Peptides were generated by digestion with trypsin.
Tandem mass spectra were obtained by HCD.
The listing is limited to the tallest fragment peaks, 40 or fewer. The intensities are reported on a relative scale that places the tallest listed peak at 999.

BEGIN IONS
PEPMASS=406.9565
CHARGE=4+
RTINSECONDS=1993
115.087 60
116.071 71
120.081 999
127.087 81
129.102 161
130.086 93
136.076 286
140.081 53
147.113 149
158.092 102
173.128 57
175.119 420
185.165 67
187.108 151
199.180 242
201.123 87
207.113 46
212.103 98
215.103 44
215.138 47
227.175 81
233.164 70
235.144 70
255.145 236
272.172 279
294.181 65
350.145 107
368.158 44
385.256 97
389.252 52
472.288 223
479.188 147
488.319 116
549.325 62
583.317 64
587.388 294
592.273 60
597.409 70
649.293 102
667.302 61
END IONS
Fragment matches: y1 +R = 175.119 | y2 +P = 272.172 | y3 +L = 385.256 | y4 +S = 472.288 | b3 +ETH = 368.158 | b6 +ELG = 667.302 | y1-17 = 158.092 | y2-17 = 255.145 | y5-17 = 583.317 | b3-18 = 350.145 | b4-18 = 479.188 | b5-18 = 592.273 | b6-18 = 649.293 | internal SL-28 = 173.128 | internal SL = 201.123 | internal PN = 212.103 | imm. F = 120.081
Shortlist:
- ETHELGPNFQSLPR	90%
Formula: C71H109N21O23
Theoretical neutral mass: 1623.8005 Da
Intensity explained: 57%
Cleavages seen: 6 of 13
Residues the ladder does not order: E1-H3, E4-G6, P7-Q10